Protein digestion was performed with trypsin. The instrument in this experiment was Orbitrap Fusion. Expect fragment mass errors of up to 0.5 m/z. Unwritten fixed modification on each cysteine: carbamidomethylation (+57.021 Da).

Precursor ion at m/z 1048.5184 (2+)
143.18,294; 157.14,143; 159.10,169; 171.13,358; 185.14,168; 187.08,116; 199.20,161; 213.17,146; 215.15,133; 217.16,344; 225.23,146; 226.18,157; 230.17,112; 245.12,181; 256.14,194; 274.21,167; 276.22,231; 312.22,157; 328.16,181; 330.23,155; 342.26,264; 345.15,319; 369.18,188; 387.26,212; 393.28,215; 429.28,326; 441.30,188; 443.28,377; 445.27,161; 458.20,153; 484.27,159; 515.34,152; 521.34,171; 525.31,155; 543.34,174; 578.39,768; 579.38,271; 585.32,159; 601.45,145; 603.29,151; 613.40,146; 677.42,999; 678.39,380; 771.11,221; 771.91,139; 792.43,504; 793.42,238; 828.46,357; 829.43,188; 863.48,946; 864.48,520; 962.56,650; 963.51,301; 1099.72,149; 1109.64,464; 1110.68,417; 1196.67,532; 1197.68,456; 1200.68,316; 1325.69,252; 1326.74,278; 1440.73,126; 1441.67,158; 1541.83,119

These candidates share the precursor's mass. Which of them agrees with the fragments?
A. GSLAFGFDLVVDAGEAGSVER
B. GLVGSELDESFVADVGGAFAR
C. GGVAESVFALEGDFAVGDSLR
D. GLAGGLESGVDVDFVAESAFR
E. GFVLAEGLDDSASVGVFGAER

Option B, GLVGSELDESFVADVGGAFAR. The number of matched b and y ions is 0 for A, 14 for B, 1 for C, 4 for D and 2 for E.

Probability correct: 0.99
Explained peaks:
y3 393.28
y5 521.34
y6 578.39
y7 677.42
y8 792.43
y9 863.48
y10 962.56
y11 1109.64
y12 1196.67
y13 1325.69
y14 1440.73
b2 171.13
b6 543.34
y1-H2O 157.14
b6-H2O 525.31
a2 143.18
a6 515.34
y6 isotope 579.38
y7 isotope 678.39
y8 isotope 793.42
y9 isotope 864.48
y10 isotope 963.51
y12 isotope 1197.68